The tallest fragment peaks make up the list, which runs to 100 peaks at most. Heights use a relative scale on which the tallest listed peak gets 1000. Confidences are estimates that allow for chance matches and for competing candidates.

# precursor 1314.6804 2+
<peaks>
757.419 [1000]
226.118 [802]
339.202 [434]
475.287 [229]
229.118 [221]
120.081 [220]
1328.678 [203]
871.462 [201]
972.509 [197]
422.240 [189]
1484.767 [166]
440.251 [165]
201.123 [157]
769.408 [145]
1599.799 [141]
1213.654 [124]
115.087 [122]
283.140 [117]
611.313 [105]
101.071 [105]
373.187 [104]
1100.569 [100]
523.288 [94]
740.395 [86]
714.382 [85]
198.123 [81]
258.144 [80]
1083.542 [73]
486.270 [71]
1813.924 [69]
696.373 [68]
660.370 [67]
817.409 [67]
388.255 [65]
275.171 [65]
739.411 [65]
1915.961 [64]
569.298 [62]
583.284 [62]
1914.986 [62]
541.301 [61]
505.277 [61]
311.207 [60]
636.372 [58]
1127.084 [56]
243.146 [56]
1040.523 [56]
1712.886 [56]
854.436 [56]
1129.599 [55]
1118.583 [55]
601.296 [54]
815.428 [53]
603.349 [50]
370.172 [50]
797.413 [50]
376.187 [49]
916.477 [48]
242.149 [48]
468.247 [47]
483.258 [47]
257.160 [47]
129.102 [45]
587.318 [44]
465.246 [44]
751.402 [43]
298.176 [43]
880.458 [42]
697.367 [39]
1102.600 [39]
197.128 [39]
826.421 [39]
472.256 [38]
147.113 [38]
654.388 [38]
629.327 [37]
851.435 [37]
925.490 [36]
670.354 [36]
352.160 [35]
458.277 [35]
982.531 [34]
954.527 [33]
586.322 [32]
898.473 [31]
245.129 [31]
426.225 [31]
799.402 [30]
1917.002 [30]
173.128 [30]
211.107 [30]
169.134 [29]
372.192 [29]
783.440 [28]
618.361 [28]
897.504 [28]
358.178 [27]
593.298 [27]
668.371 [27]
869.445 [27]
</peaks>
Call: EVFPQLTTLDGVDLQTNPGQSLQK [firm]
PTMs: none; Monoisotopic mass: 2627.3443 Da; Bond coverage: 20 of 23; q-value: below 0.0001; From protein: Nuclear RNA export factor 2 (nxf2, Q9VV73); Taxon: Drosophila melanogaster; Precursor neutral mass: 2627.346 Da
Peak labels:
ion	m/z
imm. Q	101.071
imm. F	120.081
y1-H2O+	129.102
y1+	147.113
PQ-CO internal	198.123
a2+	201.123
b2-H2O+	211.107
PQ internal	226.118
b2+	229.118
QL internal	242.149
FP internal	245.129
y2-H2O+	257.160
y2-NH3+	258.144
y2+	275.171
PGQ internal	283.140
PQL internal	339.202
b3-H2O+	358.178
TNPG internal	370.172
FPQ internal	373.187
b3+	376.187
y3+	388.255
PQLT internal	440.251
VFPQ internal	472.256
y4+	475.287
PGQSL internal	483.258
FPQL internal	486.270
PQLTT internal	541.301
b5-H2O+	583.284
y5-NH3+	586.322
b5+	601.296
y5+	603.349
PGQSLQ internal	611.313
y6+	660.370
b6-H2O+	696.373
b6+	714.382
y7-H2O+	739.411
y7-NH3+	740.395
y7+	757.419
b7-H2O+	797.413
b7+	815.428
y8-NH3+	854.436
y8+	871.462
b8-H2O+	898.473
b8+	916.477
y9+	972.509
y10-NH3+	1083.542
y10+	1100.569
y21-NH3++	1118.583
y21++	1127.084
y11+	1213.654
y12+	1328.678
y14+	1484.767
y15+	1599.799
y16+	1712.886
y17+	1813.924
y18+	1914.986

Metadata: The sample is from Drosophila melanogaster. Protease: trypsin. Setup: Q Exactive, HCD.